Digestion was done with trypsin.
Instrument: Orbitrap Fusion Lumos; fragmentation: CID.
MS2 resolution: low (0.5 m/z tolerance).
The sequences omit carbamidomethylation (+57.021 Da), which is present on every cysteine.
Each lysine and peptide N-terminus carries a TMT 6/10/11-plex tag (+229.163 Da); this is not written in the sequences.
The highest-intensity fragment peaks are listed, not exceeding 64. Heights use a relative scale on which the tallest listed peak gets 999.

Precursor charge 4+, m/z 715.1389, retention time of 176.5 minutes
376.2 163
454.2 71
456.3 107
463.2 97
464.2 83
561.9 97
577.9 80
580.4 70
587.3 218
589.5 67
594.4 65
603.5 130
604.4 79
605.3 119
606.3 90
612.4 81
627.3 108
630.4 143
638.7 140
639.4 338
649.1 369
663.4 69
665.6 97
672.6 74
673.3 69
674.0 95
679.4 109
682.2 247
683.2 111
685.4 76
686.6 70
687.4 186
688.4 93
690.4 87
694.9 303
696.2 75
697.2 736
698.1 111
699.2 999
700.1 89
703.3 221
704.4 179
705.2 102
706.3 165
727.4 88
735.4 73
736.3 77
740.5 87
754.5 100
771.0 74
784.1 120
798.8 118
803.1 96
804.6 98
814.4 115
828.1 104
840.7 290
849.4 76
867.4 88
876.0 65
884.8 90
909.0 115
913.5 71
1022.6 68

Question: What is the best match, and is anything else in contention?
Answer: REEIPVSNVAELLHQVSM[Oxidation]GM[Oxidation]K - confident

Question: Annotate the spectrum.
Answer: 376.2 y1, 580.4 y3, 814.4 y5, 913.5 y6, 703.3 y10++, 803.1 y12++, 577.9 b8++, 784.1 b12++, 840.7 b13++, 909.0 b14++, 649.1 b15+++, 627.3 b3-NH3 or b9++, 727.4 y4 or b11++

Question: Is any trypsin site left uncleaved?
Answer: 1 (after R1).

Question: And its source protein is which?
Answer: Tyrosine-protein kinase ZAP-70 (ZAP70, P43403), residues 430 to 450.